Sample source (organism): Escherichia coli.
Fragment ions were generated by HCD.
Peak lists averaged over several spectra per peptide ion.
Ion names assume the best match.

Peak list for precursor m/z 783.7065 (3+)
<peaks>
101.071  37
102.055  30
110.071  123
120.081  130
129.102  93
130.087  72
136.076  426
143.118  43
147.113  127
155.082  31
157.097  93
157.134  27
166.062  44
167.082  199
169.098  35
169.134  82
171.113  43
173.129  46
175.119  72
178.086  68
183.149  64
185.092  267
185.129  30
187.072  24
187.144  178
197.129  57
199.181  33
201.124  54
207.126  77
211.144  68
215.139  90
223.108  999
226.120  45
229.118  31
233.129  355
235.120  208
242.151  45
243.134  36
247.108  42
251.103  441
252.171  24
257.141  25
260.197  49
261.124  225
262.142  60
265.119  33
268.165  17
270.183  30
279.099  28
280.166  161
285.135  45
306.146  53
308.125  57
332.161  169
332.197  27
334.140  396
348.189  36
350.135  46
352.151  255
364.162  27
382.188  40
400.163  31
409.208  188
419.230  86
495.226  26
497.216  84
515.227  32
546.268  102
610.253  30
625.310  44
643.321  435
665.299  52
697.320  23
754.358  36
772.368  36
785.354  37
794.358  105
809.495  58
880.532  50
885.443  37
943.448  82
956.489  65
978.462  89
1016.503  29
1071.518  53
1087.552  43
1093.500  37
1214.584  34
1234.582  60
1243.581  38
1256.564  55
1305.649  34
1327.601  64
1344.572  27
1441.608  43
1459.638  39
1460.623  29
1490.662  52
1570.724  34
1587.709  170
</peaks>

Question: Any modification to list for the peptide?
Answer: Yes (a sodium ion in place of a proton on D12).

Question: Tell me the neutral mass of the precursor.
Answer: By the relation M = (m/z − 1.00728) × 3, M is 2348.098 Da.

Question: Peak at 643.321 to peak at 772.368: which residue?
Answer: They sit 129.047 apart, and that matches glutamate (E) (residue mass 129.043).

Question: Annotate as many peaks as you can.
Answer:
y1: 147.113
y2: 262.142
y3: 409.208
y4: 546.268
y5: 643.321
y6: 772.368
y7: 885.443
y8: 956.489
y9: 1093.500
y10: 1256.564
y11: 1327.601
y12: 1490.662
y13: 1587.709
y13++: 794.358
b2: 251.103
b3: 352.151
y1-H2O: 129.102
y1-NH3: 130.087
y4-NH3++: 265.119
y5-H2O: 625.310
y6-H2O: 754.358
y13-H2O++: 785.354
b3-H2O: 334.140
a2: 223.108
int(PS-CO): 157.097
int(AL-CO): 157.134
int(PS-H2O): 167.082
int(SL-CO): 173.129
int(LP-CO): 183.149
int(PS): 185.092
int(AL): 185.129
int(TL-CO): 187.144
int(TL-H2O): 197.129
int(SL): 201.124
int(PH-CO): 207.126
int(LP): 211.144
int(TL): 215.139
int(PY-CO): 233.129
int(PH): 235.120
int(LE): 243.134
int(HF-CO): 257.141
int(PY): 261.124
int(HF): 285.135
int(PYA): 332.161
int(EPH): 364.162
int(PHF): 382.188
int(HFD): 400.163
int(PYAY): 495.226
int(PHFD): 497.216
immonium E: 102.055
immonium H: 110.071
immonium F: 120.081
immonium Y: 136.076

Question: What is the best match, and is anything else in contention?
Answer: SYTLPSLPYAYDALEPHFDK with a sodium ion in place of a proton (+21.982 Da) (unlocalised) (firm)

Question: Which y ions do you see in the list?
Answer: y1, y2, y3, y4, y5, y6, y7, y8, y9, y10, y11, y12 and y13.

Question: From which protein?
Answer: Superoxide dismutase [Mn] (sodA, P00448), residues 2 to 21.

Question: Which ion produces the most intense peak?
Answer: Assignment for m/z 223.108: a2, i.e. the first 2 residues (SY), charge 1+, minus CO.

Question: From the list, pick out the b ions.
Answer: b2 and b3.